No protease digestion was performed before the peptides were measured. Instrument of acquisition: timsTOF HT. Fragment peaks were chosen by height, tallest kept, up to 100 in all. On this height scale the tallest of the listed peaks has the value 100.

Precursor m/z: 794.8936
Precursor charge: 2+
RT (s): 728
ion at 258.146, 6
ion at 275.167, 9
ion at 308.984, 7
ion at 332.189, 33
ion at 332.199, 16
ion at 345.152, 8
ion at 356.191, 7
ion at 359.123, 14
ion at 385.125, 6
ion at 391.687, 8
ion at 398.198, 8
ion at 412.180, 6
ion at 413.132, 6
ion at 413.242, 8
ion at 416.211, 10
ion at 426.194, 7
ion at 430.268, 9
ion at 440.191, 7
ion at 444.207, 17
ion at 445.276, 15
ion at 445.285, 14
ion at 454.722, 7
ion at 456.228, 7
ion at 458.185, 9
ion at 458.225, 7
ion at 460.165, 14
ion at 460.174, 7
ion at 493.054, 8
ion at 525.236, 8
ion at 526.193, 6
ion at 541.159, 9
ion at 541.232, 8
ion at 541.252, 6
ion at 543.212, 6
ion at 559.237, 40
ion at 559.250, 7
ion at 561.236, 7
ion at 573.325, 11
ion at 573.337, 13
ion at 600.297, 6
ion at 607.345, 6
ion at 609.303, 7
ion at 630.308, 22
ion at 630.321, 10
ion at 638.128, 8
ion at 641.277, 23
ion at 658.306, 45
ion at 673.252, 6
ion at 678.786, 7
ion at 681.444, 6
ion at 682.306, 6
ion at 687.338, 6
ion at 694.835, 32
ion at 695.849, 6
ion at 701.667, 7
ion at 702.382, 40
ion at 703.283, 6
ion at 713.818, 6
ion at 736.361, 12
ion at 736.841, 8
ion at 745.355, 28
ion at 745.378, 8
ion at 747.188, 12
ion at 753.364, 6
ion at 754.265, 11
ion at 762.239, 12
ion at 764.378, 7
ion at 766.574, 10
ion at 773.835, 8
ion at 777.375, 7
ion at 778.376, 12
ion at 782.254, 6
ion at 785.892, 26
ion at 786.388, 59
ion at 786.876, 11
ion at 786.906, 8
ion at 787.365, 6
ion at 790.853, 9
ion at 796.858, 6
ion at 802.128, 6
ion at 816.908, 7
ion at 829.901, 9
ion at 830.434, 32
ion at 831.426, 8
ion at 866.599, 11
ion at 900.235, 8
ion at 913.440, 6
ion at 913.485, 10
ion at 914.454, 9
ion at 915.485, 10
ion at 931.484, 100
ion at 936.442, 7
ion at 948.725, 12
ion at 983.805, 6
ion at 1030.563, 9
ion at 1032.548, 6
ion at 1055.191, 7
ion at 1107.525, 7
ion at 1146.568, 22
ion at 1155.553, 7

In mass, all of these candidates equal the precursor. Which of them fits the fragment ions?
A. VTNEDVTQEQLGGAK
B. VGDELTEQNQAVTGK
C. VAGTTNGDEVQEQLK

A fits best.

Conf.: very high, 99%
Ion assignments:
- y3-NH3, 258.146
- y3, 275.167
- y4, 332.189
- internal QLGG, 356.191
- a4, 416.211
- b4-H2O, 426.194
- b4, 444.207
- y5, 445.276
- internal NEDV, 458.185
- internal VTQE, 458.225
- internal TNED, 460.165
- b5-H2O, 541.232
- b5, 559.237
- y6, 573.337
- a6, 630.308
- b6-NH3, 641.277
- b6, 658.306
- y13++, 694.835
- y7, 702.382
- y14-H2O++, 736.361
- y14-NH3++, 736.841
- y14++, 745.355
- precursor-H2O++, 785.892
- precursor-NH3++, 786.388
- y8, 830.434
- y9-H2O, 913.485
- y9-NH3, 914.454
- y9, 931.484
- y10, 1030.563